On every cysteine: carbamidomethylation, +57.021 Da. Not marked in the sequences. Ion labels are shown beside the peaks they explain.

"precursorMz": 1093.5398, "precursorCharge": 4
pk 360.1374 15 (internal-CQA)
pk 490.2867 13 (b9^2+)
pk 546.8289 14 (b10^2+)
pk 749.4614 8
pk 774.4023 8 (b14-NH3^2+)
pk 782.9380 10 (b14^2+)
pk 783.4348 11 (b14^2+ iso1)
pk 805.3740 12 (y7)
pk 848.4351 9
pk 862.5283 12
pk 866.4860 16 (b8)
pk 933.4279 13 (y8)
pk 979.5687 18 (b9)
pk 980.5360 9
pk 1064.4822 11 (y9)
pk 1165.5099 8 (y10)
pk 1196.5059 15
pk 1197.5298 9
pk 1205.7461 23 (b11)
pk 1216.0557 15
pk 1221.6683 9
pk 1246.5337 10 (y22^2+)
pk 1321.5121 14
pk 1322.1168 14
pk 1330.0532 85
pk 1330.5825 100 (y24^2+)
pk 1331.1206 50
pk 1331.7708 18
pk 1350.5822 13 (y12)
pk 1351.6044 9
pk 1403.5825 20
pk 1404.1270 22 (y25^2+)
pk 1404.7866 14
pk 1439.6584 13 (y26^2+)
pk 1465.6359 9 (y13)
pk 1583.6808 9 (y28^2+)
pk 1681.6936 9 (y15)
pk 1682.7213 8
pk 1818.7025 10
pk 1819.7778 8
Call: NTKPPLSQLLICQAFPAVAQ(+0.98)CTLHTDDNATMQNGGECLR (55%); alternatively NTKPPLSQLLICQAFPAVAQCTLHTDDN(+0.98)ATMQNGGECLR (15%)
The site of the modification is ambiguous.
Measured neutral mass: 4370.130 Da

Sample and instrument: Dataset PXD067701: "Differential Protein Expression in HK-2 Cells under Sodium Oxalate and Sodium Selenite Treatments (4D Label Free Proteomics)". Sampled organism(s): Homo sapiens. Recorded for this sample: strain: HK-2; material: cells. Enzymatic digestion was performed using trypsin. Fragmentation: HCD; instrument: Q Exactive.